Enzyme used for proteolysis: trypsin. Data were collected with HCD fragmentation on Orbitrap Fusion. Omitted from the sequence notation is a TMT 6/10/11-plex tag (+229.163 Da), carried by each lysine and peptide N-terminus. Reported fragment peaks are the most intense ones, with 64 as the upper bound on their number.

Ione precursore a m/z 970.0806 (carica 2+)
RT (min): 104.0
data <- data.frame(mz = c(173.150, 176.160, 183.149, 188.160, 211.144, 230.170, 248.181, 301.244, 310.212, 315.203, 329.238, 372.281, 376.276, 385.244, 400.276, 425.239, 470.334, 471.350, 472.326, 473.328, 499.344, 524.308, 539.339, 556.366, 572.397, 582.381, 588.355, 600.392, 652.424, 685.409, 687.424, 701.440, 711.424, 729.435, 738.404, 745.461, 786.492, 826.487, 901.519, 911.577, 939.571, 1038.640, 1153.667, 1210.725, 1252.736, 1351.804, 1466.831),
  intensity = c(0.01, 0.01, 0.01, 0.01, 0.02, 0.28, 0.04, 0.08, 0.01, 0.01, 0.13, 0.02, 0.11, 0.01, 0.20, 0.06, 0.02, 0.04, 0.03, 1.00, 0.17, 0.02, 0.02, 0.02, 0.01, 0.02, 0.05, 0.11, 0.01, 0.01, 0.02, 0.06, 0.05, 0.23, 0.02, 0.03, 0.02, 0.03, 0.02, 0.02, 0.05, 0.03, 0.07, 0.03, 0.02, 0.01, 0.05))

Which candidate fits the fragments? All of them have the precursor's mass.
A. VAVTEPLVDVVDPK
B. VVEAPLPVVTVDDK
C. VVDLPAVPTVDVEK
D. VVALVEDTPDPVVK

A fits best. b and y ions matched: 19 for A, 2 for B, 2 for C and 5 for D.

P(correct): 0.99
Ions assigned: y2 at 473.328, whole tag at 230.170, b5 at 729.435, b2 at 400.276, b3 at 499.344, b1 at 329.238, b4 at 600.392, y1 at 376.276, a1 at 301.244, b9 at 1153.667, a5 at 701.440, PLVD internal at 425.239, b7 at 939.571, b12 at 1466.831, b5-18 at 711.424, y3 at 588.355, a3 at 471.350, b6 at 826.487, y9 at 1210.725, b8 at 1038.640, a2 at 372.281, y5 at 786.492, PLVDV internal at 524.308, PL internal at 211.144, b4-18 at 582.381, b10 at 1252.736, y4 at 687.424, y6 at 901.519, a7 at 911.577, PL-28 internal at 183.149, PLV internal at 310.212, a4 at 572.397, b11 at 1351.804